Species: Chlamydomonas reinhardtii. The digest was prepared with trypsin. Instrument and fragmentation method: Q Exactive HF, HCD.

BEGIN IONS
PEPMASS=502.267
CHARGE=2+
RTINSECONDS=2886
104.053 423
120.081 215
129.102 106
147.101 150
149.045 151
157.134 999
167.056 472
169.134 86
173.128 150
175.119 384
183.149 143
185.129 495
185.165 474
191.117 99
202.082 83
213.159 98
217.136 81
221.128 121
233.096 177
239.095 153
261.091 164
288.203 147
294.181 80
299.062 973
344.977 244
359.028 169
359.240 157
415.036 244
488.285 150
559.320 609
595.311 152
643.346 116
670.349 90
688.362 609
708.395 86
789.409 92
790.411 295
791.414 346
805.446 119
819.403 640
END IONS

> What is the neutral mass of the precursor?
The value is 1002.519 Da, the product of (m/z − 1.00728) and 2.

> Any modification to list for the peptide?
Negative.

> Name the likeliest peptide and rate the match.
ALMEAEALR
Confidence: very high, 99%

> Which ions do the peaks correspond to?
imm M	104.053
a2	157.134
y1	175.119
b2	185.129
internal-ME-28	233.096
internal-ME	261.091
y2	288.203
y3	359.240
y4	488.285
y5	559.320
y6-18	670.349
y6	688.362
y7	819.403

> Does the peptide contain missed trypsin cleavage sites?
It has none.